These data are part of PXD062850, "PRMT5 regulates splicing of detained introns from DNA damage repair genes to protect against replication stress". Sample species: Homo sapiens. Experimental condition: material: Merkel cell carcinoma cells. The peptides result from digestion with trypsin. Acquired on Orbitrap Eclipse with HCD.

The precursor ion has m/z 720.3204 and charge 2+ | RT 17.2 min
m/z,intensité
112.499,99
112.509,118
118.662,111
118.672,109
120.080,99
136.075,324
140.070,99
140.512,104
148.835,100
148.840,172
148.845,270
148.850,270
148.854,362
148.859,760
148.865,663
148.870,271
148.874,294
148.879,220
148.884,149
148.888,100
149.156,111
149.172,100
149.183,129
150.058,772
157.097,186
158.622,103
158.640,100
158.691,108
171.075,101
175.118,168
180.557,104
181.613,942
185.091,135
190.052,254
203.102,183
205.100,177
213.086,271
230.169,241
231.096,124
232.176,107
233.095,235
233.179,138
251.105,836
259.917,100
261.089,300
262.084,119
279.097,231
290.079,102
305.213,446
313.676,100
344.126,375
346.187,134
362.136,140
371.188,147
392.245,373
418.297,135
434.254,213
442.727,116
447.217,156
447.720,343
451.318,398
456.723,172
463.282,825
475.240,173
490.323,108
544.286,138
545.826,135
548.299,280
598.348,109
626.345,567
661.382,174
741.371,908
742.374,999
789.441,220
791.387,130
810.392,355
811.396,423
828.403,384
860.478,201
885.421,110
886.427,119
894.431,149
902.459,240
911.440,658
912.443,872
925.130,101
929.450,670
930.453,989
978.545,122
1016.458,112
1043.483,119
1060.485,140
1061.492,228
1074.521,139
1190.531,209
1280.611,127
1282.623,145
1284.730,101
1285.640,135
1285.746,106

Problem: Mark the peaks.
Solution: y1 +M at 150.06, y2 +T at 251.11, b1 +(+304.21)-S at 392.25, b2 +A at 463.28, b3 +Y at 626.35, b4 +D at 741.37, b5 +S at 828.40, b6 +T at 929.45, b7 +M at 1060.49, y2-H2O at 233.10, y3-H2O at 362.14, b5-H2O at 810.39, b6-H2O at 911.44, a3 at 598.35, imm(Y) at 136.08, tag ion at 305.21

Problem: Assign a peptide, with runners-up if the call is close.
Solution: (+304.21)-SAYDSTMETM [firm]

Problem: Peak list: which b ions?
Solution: b1, b2, b3, b4, b5, b6 and b7.

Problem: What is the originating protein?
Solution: ATP-citrate synthase (ACLY, P53396), residues 577 to 586.

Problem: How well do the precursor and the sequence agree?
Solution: A theoretical m/z of 720.3213 puts the error at -1.3 ppm.

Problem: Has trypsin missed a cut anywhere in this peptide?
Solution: No.